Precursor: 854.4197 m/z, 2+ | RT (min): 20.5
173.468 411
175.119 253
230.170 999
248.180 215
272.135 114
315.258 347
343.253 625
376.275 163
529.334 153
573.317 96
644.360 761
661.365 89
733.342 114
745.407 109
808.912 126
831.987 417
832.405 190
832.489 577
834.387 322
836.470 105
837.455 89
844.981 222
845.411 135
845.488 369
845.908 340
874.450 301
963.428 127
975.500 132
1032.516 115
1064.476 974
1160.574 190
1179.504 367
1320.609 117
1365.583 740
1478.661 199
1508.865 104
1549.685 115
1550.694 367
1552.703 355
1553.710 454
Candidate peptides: {"(+229.16)-LWDTETGQC(+57.02)VNR": 0.99}
Matched intensity: 61%
Backbone bonds with an ion: 10 of 11
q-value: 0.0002
Protein: Uncharacterized protein (CTHT_0017830, G0S2N1)
Taxon: Chaetomium thermophilum
Measured neutral mass: 1706.825 Da
Residues the ladder does not order: V10-N11
Matched peaks:
mz,ion
175.119,y1
733.342,y6
834.387,y7
963.428,y8
1064.476,y9
1179.504,y10
1365.583,y11
343.253,b1
529.334,b2
644.360,b3
745.407,b4
874.450,b5
975.500,b6
1032.516,b7
1160.574,b8
1320.609,b9
272.135,y2-NH3
315.258,a1
845.411,precursor-H2O++
845.908,precursor-NH3++
230.170,intact tag

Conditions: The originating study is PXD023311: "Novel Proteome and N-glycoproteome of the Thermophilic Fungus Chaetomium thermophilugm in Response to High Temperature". The sample derives from Thermochaetoides thermophila. The sample: strain: CGMCC 3.17990; material: mycelium; medium: CCM medium; time: 3 days growth; temperature: 30, 50 and 55 °C mixed in one TMT set; fraction: 15. The proteins had been digested by trypsin. For these measurements the instrument was Q Exactive Plus and fragmentation was done by HCD.